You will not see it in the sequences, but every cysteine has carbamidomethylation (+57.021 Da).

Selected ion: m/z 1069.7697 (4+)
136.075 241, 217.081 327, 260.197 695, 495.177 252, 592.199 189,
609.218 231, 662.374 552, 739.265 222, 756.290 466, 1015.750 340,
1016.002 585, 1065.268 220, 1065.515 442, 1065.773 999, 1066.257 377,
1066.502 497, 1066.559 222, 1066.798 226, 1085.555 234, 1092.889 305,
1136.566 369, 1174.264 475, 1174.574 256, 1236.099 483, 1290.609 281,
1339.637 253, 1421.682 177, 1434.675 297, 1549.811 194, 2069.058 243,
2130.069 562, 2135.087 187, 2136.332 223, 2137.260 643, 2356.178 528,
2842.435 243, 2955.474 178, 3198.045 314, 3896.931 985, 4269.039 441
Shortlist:
1. TDYDNFLMAHLINEKDGETFQLMGLYGREPDLSSDIK - 0.90
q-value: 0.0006 | Residues whose order the peaks leave open: T1-D2, A9-L11, N13-K15, G17-E18, F20-M23, G24-D31, L32-D35, I36-K37
Assignments:
* 260.197 = y2
* 662.374 = y6
* 1549.811 = y14
* 2069.058 = y18
* 1085.555 = y19^2+
* 2356.178 = y21
* 1236.099 = y22^2+
* 2842.435 = y25
* 1421.682 = y25^2+
* 2955.474 = y26
* 1092.889 = y29^3+
* 1136.566 = y30^3+
* 1174.264 = y31^3+
* 3896.931 = y34
* 1015.750 = y35^4+
* 217.081 = b2
* 495.177 = b4
* 609.218 = b5
* 756.290 = b6
* 1434.675 = b12
* 1339.637 = b35^3+
* 592.199 = b5-NH3
* 739.265 = b6-NH3
* 1065.268 = prec-H2O^4+
* 1065.515 = prec-NH3^4+
* 136.075 = immonium Y
* 1016.002 = y35^4+ isotope
* 1065.773 = prec-NH3^4+ isotope

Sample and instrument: Taxon: Mus musculus. Proteins were subjected to digestion with trypsin. Recorded on TripleTOF 5600.